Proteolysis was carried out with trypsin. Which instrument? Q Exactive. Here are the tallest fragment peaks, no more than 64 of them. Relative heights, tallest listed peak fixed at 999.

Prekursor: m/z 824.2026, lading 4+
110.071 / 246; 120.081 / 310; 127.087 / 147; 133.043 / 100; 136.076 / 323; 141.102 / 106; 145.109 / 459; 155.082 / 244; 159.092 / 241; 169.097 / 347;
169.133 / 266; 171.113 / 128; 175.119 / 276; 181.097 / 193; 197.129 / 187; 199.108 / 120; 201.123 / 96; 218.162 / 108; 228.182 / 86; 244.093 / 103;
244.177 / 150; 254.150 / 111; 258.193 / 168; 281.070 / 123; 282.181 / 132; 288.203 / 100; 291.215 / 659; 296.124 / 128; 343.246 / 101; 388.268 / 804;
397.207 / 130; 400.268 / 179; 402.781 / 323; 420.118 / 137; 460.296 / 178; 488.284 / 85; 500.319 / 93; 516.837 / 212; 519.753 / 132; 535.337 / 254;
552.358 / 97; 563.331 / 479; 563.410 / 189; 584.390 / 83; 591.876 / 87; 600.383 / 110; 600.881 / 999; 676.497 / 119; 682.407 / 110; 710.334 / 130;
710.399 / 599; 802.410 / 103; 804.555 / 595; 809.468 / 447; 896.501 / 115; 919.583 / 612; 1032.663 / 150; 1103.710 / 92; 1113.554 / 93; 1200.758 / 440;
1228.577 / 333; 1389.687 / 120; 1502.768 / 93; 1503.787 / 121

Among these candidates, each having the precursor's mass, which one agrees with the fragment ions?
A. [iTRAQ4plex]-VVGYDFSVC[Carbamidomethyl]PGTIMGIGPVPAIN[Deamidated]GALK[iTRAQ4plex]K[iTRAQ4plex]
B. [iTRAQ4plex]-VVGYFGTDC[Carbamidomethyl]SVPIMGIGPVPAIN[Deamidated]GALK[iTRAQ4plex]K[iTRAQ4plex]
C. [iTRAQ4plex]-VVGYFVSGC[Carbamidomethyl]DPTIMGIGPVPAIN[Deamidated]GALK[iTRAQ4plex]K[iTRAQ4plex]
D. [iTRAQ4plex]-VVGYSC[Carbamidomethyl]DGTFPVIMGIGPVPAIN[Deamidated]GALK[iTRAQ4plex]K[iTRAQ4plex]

Candidate C. Matched b and y fragment ions: 17 for A, 18 for B, 22 for C and 17 for D.

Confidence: high, 99%
Annotated peaks:
600.881 → y9++
291.215 → y1
919.583 → y6
710.399 → b5
804.555 → y5
563.331 → b4
145.109 → tag ion
809.468 → b6
1200.758 → y9
169.097 → PA internal
1228.577 → b10
402.781 → y5++
136.076 → immonium Y
120.081 → immonium F
169.133 → PV-CO internal
535.337 → a4
155.082 → GP internal
516.837 → y7++
181.097 → PT-H2O internal
563.410 → y2
197.129 → PV internal
400.268 → b3
460.296 → y6++
1032.663 → y7
244.177 → b1
127.087 → GP-CO internal
420.118 → SGC[Carbamidomethyl]D internal
282.181 → PAI internal
397.207 → PAIN[Deamidated] internal
171.113 → GI internal
199.108 → PT internal
676.497 → y3
896.501 → b7
254.150 → GPV internal
682.407 → a5
141.102 → PA-CO internal
244.093 → N[Deamidated]GA internal
343.246 → b2
133.043 → immonium C(cam)
552.358 → y8++
1113.554 → b9
1103.710 → y8